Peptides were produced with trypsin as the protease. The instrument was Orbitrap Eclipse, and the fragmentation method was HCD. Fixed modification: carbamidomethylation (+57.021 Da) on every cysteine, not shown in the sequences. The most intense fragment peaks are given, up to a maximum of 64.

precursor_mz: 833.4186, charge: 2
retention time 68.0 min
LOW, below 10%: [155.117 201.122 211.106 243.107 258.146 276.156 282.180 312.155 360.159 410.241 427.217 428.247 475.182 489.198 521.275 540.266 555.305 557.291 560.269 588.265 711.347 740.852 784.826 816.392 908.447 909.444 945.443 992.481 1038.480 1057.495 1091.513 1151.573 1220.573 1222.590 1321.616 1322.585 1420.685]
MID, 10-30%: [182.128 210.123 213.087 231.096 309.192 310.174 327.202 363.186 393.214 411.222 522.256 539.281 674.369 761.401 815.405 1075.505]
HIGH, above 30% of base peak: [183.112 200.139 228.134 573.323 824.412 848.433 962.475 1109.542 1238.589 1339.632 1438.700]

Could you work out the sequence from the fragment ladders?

Neutral precursor mass: 1664.823 Da, from m/z 833.4186 at charge 2+.

In the y series, reading runs from the C-terminus and begins at water plus a proton (19.018):
y2 276.156: +257.138 = possibly E + K, or R + T (order not shown)
y3 363.186: +87.030 = S
y5 573.323: +210.137 = possibly L/I + P (order not shown)
y6 674.369: +101.046 = T
y7 761.401: +87.032 = S
y8 848.433: +87.032 = S
y9 962.475: +114.042 = N
y10 1109.542: +147.067 = F
y11 1238.589: +129.047 = E
y12 1339.632: +101.043 = T
y13 1438.700: +99.068 = V
Gap between the last y ion and the whole peptide (MH+): 227.13 = possibly A + R, or L/I + N, or Q + V (order not shown)

b series, N-terminal end first, starting from the mass of a proton (1.007):
b2 228.134: +227.127 = possibly A + R, or L/I + N, or Q + V (order not shown)
b3 327.202: +99.068 = V
b4 428.247: +101.045 = T
b5 557.291: +129.044 = E

Result: [227.127]VTEFNSST[210.137]S[257.138], incomplete where a mass is shown.

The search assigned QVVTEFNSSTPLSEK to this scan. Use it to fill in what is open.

227.127 = QV (calculated 227.127)
210.137 = PL (calculated 210.137)
257.138 = EK (calculated 257.138)
Its calculated mass is 1664.826 Da, and the precursor gives 1664.823.

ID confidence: 99%
Labelled peaks: 183.112 int(VT-H2O) | 200.139 a2 | 201.122 int(VT) | 210.123 b2-H2O | 211.106 b2-NH3 | 213.087 int(TE-H2O) | 228.134 b2 | 231.096 int(TE) | 258.146 y2-H2O | 276.156 y2 | 309.192 b3-H2O | 310.174 b3-NH3 | 327.202 b3 | 363.186 y3 | 410.241 b4-H2O | 411.222 b4-NH3 | 427.217 int(PLSE) | 428.247 b4 | 539.281 b5-H2O | 540.266 b5-NH3 | 557.291 b5 | 573.323 y5 | 674.369 y6 | 711.347 y13-NH3++ | 761.401 y7 | 824.412 p-H2O++ | 848.433 y8 | 945.443 y9-NH3 | 962.475 y9 | 1075.505 b10-H2O | 1109.542 y10 | 1220.573 y11-H2O | 1238.589 y11 | 1321.616 y12-H2O | 1339.632 y12 | 1420.685 y13-H2O | 1438.700 y13